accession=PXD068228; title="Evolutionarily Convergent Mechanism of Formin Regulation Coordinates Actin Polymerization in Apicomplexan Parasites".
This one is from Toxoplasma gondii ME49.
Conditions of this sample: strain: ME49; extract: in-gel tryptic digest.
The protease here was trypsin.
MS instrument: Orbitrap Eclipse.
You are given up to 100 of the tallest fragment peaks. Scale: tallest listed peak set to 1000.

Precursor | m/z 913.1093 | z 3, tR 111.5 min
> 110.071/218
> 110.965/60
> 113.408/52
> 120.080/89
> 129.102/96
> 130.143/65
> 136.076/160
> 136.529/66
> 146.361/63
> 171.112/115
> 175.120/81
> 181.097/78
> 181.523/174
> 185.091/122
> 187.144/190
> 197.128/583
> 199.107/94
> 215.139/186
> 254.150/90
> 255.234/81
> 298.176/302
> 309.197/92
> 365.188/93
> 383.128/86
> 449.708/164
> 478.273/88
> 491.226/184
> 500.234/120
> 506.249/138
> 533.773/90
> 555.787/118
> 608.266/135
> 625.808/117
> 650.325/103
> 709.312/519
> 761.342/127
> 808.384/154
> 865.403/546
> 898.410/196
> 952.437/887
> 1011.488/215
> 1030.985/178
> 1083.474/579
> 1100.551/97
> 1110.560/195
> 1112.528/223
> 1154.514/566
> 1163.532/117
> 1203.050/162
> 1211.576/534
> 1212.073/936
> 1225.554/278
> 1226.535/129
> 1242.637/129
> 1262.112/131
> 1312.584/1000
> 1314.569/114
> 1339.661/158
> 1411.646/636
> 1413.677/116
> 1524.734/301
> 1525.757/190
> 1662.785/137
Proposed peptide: LTTPTYGDLNHLVSAAMSGVTC(cam)C(cam)LR [99%]
Mods: carbamidomethylation on C22 and carbamidomethylation on C23 | Chemical formula: C115H189N33O38S3 | Calculated monoisotopic mass: 2736.3033 Da | Precursor error: +1.0 ppm | Matched intensity: 70% | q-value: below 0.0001 | Organism: Toxoplasma gondii | Precursor neutral mass: 2736.306 Da
Fragment assignments: y1 = 175.120, y4 = 608.266, y5 = 709.312, y6 = 808.384, y7 = 865.403, y8 = 952.437, y9 = 1083.474, y10 = 1154.514, y11 = 1225.554, y12 = 1312.584, y13 = 1411.646, y14 = 1524.734, y19++ = 1030.985, y20++ = 1112.528, y22++ = 1211.576, y23++ = 1262.112, b2 = 215.139, y22-NH3++ = 1203.050, b2-H2O = 197.128, b3-H2O = 298.176, a2 = 187.144, internal TP-CO = 171.112, internal TP-H2O = 181.097, internal TP = 199.107, H immonium = 110.071, Y immonium = 136.076, y22++ 13C = 1212.073